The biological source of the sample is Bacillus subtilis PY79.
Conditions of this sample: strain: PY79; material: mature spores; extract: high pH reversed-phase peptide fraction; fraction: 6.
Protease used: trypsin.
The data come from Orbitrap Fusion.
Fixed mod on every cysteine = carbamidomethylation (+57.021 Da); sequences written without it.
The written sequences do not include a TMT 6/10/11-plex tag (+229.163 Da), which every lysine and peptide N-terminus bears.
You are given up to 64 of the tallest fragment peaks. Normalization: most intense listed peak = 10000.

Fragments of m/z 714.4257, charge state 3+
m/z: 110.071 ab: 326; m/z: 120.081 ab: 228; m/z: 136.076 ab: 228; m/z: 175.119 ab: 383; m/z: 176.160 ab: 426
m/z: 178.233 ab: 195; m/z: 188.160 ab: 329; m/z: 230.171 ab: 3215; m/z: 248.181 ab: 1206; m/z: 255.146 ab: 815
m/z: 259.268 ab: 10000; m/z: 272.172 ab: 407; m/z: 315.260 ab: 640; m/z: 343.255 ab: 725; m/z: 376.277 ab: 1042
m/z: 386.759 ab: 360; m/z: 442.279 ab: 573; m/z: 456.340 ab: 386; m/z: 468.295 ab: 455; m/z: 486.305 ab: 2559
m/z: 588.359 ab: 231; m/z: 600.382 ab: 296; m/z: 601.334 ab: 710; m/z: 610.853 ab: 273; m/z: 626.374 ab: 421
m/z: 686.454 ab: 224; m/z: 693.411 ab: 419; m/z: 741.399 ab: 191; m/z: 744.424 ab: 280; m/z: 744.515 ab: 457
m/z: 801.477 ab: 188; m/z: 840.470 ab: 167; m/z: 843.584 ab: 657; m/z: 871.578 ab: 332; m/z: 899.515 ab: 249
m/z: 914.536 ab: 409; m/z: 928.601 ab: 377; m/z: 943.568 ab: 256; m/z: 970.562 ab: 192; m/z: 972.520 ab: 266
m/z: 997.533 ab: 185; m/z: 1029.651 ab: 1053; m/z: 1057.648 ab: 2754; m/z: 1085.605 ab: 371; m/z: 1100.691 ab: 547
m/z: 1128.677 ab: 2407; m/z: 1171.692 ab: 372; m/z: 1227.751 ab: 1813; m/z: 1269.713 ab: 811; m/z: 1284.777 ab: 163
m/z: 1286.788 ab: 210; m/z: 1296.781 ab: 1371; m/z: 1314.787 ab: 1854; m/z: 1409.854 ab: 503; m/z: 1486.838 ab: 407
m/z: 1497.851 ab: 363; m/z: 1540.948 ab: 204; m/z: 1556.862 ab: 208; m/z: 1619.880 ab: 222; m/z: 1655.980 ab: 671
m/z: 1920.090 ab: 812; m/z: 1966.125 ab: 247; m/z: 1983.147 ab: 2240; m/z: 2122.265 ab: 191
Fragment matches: y1 = 175.119 | cleaved tag = 230.171 | y2-NH3 = 255.146 | y2 = 272.172 | b3^2 = 386.759 | y4-H2O = 468.295 | y4 = 486.305 | y5 = 601.334 | a3 = 744.515 | a4 = 843.584 | b4 = 871.578 | y8 = 914.536 | b5 = 928.601 | a6 = 1029.651 | b6 = 1057.648 | a7 = 1100.691 | b7 = 1128.677 | b8 = 1227.751 | a9 = 1286.788 | b9-H2O = 1296.781 | b9 = 1314.787 | b10-H2O = 1409.854 | y14 = 1497.851 | b11 = 1540.948 | b12 = 1655.980
Putative peptide: GKQVGEAVSILN[Deamidated]LTPR [very strong, 99%]
PTMs: deamidation on N12 | Formula: C89[13C]8H167N23[15N]2O28 | Monoisotopic mass: 2140.2621 Da | Error: -3.2 ppm | Explained intensity: 49% | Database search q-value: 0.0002 | Protein match: Large ribosomal subunit protein uL22 (rplV, P42060) | Location: 26-41 | Protein's organism: Bacillus subtilis | Precursor neutral mass: 2140.255 Da | Residues the ladder does not order: G1-K2, L13-T14